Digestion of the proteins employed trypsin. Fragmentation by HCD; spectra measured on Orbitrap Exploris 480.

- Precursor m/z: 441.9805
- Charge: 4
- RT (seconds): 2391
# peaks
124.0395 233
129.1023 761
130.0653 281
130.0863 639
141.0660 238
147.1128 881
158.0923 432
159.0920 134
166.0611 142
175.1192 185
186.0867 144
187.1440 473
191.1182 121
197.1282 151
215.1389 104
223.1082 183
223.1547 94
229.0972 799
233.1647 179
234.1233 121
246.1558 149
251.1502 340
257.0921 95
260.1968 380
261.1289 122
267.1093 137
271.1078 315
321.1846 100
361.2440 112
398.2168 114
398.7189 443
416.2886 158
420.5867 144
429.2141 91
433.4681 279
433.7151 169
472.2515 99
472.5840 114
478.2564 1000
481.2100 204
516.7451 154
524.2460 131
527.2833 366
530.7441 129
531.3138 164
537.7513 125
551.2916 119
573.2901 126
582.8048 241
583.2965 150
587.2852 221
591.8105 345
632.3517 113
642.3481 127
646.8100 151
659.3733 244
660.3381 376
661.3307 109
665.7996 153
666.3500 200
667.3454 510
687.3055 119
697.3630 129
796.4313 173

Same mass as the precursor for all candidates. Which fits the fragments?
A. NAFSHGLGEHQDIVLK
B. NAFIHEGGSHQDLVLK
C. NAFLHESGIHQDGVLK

C
Matching the b and y ions to the spectrum gives 5 for A, 8 for B and 13 for C.

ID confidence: almost certain
Explained peaks: y13^3 (478.2564), y1 (147.1128), y1-H2O (129.1023), y1-NH3 (130.0863), y7^2 (398.7189), a2 (158.0923), y2 (260.1968), y12^2 (660.3381), y10^2 (527.2833), y11^2 (591.8105), int. LH (251.1502), y6 (659.3733), y11-H2O^2 (582.8048), y7 (796.4313), y5 (531.3138), y4 (416.2886), b5 (583.2965), b2 (186.0867), int. HE (267.1093), y6-NH3 (642.3481), int. FLH (398.2168), y6-H2O^2 (321.1846), int. LH-CO (223.1547), b4-NH3 (429.2141)